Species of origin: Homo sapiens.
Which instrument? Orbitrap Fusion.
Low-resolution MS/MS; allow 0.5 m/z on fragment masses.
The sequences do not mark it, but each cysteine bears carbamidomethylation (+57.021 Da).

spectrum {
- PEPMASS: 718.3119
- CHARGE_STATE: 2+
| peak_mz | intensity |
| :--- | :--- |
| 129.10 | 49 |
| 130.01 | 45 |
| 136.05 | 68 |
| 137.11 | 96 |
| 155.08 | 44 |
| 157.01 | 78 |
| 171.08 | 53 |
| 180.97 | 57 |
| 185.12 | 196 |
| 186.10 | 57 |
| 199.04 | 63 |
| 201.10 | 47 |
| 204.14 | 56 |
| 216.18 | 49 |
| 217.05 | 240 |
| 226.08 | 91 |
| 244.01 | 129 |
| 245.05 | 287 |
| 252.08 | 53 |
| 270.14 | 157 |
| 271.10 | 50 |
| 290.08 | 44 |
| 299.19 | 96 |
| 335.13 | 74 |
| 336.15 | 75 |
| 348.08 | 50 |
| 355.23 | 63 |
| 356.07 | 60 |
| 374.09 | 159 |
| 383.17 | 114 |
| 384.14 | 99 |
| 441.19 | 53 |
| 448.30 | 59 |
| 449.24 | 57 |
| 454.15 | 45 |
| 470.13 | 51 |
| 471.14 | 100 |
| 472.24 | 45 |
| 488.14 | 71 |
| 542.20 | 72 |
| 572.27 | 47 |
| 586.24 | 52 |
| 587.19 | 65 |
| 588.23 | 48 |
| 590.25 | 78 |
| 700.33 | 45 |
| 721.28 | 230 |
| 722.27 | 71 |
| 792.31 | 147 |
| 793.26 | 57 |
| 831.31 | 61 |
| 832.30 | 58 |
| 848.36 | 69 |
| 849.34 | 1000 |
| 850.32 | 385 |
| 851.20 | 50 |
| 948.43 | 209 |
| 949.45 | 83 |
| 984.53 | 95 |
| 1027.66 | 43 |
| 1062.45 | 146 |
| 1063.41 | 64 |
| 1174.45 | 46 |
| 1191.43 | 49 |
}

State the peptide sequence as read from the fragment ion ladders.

For the precursor at m/z 718.3119 in charge state 2+, the neutral mass is 1434.609 Da.

Take water plus a proton (19.018) as the start and read the y series from the C-terminus:
y(n) 185.12: +166.10 = a stretch of undetermined residues
y(n) 348.08: +162.96 = Y
y(n) 590.25: +242.17 = a mass that would fit E + L/I, or K/Q + N
y(n) 721.28: +131.03 = M
y(n) 792.31: +71.03 = A
y(n) 849.34: +57.03 = G
y(n) 948.43: +99.09 = V
y(n) 1062.45: +114.02 = N
y(n) 1191.43: +128.98 = E
Gap from the last y ion to MH+: 244.19 = a mass that would fit D + E, or F + P, or L/I + M, or M(+15.99) + P

The b ladder begins at 1.007 (a proton) and is read from the N-terminus:
b2 245.05: +244.04 = a mass that would fit D + E, or F + P, or L/I + M, or M(+15.99) + P
b3 374.09: +129.04 = E
b4 488.14: +114.05 = N
b5 587.19: +99.05 = V

Putting the steps together: <244.04>ENVGAM<242.17>Y<166.10>. This is not a full sequence.

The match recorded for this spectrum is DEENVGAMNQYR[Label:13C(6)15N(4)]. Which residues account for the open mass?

- DE: calculated 244.070, observed 244.04
- NQ: calculated 242.102, observed 242.17
- R[Label:13C(6)15N(4)]: calculated 166.109, observed 166.10
The peptide's calculated mass is 1434.607 Da.

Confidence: near certain, 99%
Annotation:
185.12: y1
348.08: y2
590.25: y4
721.28: y5
792.31: y6
849.34: y7
948.43: y8
1062.45: y9
1191.43: y10
245.05: b2
374.09: b3
488.14: b4
587.19: b5
572.27: y4-18
831.31: y7-18
1174.45: y10-17
470.13: b4-18
471.14: b4-17
217.05: a2
136.05: Imm-Y
722.27: y5 isotope
793.26: y6 isotope
850.32: y7 isotope
949.45: y8 isotope
1063.41: y9 isotope